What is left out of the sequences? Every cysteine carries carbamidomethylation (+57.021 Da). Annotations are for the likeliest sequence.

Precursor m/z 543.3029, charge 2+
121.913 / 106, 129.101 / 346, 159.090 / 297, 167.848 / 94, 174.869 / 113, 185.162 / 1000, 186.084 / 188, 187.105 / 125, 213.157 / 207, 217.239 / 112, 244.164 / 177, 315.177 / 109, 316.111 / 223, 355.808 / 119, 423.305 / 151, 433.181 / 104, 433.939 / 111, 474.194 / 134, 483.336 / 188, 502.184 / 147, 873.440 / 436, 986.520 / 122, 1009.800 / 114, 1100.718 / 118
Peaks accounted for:
129.10: y1-18
159.09: immonium W
185.16: a2
213.16: b2
244.16: y2
316.11: internal-ADE
873.44: y7
986.52: y8
First choice: VIADEWKPK (prob. 0.90)
Precursor error: -0.4 ppm | Share of listed intensity explained: 58% | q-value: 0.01 | Neutral mass: 1084.591 Da

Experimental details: The study identifies Nicotiana benthamiana proteins that bind RNA fragments or signal sequences involved in selective small-RNA accumulation. RNA baits were used to trap interacting proteins, which were then identified by LC-MS/MS. Enzyme used for proteolysis: trypsin. Acquisition: HCD on Orbitrap Exploris 480.